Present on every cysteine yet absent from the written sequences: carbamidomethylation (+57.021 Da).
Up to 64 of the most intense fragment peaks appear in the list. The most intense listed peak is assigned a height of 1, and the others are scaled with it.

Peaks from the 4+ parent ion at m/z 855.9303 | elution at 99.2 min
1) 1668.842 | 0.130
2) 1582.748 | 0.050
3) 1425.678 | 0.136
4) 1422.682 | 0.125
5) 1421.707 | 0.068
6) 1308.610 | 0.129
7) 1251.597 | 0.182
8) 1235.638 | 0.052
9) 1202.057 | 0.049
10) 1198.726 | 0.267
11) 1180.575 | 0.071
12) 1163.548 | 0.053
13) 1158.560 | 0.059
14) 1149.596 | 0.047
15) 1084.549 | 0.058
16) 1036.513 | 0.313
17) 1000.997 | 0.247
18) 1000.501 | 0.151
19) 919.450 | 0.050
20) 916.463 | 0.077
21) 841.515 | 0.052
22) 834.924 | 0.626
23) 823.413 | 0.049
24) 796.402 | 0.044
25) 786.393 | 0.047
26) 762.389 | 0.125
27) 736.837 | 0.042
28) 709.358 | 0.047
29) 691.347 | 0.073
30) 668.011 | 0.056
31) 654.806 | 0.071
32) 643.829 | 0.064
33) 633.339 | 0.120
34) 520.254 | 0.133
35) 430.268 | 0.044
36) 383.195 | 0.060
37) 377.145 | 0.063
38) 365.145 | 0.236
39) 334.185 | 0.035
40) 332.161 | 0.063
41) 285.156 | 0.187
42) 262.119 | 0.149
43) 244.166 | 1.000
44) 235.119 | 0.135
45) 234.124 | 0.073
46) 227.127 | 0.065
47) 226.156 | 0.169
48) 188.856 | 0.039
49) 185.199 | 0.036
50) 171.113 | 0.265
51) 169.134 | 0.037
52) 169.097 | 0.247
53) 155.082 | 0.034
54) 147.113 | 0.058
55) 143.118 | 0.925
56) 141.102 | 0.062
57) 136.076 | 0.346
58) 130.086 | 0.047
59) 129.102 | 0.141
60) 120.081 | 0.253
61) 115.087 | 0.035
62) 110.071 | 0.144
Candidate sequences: {"GINFDLPHVIEDAPAYPGVEHIGGDMFVSVPK": "90%"}
Formula: C157H234N38O46S
Theoretical neutral mass: 3419.6860 Da
Matched intensity: 75%
Taxon: Solanum lycopersicum
Neutral mass: 3419.692 Da
Assignments: y1+ at 147.113; y2+ at 244.166; y4+ at 430.268; y10+ at 1036.513; y11+ at 1149.596; y12++ at 643.829; y15++ at 786.393; y16+ at 1668.842; y16++ at 834.924; y17++ at 916.463; y19++ at 1000.501; b2+ at 171.113; b3+ at 285.156; b11+ at 1235.638; b13+ at 1421.707; y1-H2O+ at 129.102; y1-NH3+ at 130.086; y2-H2O+ at 226.156; a2+ at 143.118; internal AP-CO at 141.102; internal PG at 155.082; internal AP at 169.097; internal NF-CO at 234.124; internal PH at 235.119; internal NF at 262.119; internal PAY at 332.161; internal PHV at 334.185; internal NFD at 377.145; internal PGVE at 383.195; internal PGVEH at 520.254; internal PGVEHI at 633.339; imm H at 110.071; imm F at 120.081; imm Y at 136.076; y19++ isotope at 1000.997

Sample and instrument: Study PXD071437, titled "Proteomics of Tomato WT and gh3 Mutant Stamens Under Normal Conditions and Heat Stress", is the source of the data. Sample species: Solanum lycopersicum. Digestion protease: trypsin. For these measurements the instrument was Q Exactive.